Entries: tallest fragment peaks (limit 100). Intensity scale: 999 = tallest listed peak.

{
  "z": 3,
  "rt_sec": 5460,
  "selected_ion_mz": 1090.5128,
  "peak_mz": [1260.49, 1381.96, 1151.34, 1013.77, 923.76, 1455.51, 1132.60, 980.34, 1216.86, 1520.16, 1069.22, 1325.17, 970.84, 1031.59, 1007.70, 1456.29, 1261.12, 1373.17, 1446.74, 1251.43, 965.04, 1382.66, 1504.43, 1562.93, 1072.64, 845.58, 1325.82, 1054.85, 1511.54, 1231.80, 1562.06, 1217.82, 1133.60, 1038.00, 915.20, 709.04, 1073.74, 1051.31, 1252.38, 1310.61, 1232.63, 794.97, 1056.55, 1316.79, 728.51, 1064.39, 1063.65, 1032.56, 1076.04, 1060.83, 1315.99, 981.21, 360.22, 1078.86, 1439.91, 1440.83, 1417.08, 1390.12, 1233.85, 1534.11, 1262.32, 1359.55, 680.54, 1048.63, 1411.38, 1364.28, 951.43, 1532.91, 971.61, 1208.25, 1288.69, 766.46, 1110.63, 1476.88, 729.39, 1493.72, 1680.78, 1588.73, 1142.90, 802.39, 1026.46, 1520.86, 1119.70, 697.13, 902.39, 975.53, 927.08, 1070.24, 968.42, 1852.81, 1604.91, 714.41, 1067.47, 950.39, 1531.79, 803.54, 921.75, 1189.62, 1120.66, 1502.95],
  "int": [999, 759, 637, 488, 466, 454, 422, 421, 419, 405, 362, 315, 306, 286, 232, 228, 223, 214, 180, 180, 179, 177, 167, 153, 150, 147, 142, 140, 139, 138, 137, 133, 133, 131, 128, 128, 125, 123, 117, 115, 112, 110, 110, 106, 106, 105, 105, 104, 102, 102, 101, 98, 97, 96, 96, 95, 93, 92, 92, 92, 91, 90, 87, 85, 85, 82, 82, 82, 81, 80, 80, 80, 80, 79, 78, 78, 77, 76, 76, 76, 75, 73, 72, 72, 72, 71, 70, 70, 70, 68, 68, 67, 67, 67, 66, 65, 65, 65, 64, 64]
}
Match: TEEFNESMINDIKEGDK[Carboxymethyl]VTGEVQQVEDK (40%) or TEEFNESMINDIK[Carboxymethyl]EGDKVTGEVQQVEDK (35%)
The fragments leave the site open.
Fragment assignments for the leading candidate:
360.22	b3
680.54	b17^3+
845.58	y7
923.76	y16^2+
927.08	b16^2+
950.39	b8-H2O
951.43	b8-NH3
968.42	b8
970.84	y25^3+
980.34	y17^2+
1013.77	y26^3+
1031.59	y9
1032.56	y9 isotope
1038.00	y18^2+
1064.39	b9-NH3
1069.22	b18^2+
1132.60	y10
1133.60	y10 isotope
1151.34	y20^2+
1208.25	y21-H2O^2+
1216.86	y21^2+
1231.80	y11
1232.63	y11 isotope
1260.49	y22^2+
1310.61	b11
1325.17	y23^2+
1373.17	y24-H2O^2+
1381.96	y24^2+ or b24-H2O^2+
1446.74	y25-H2O^2+
1455.51	y25^2+
1520.16	y26^2+
1532.91	y13
1562.06	b27^2+
1680.78	b14
1852.81	b16

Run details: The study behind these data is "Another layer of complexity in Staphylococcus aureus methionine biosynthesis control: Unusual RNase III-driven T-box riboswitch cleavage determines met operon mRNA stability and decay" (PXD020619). Species sampled: Staphylococcus aureus subsp. aureus str. Newman. Sample conditions: strain: Newman; material: cells; medium: chemically defined medium without methionine; treatment: methionine addition after methionine deprivation; dose: 10 mM methionine; time: 240 min after methionine addition; method: Orbitrap Elite, label-free. Protein digestion was performed with trypsin. Fragmentation used: CID. Fragments were measured at unit resolution, so match them within 0.5 m/z.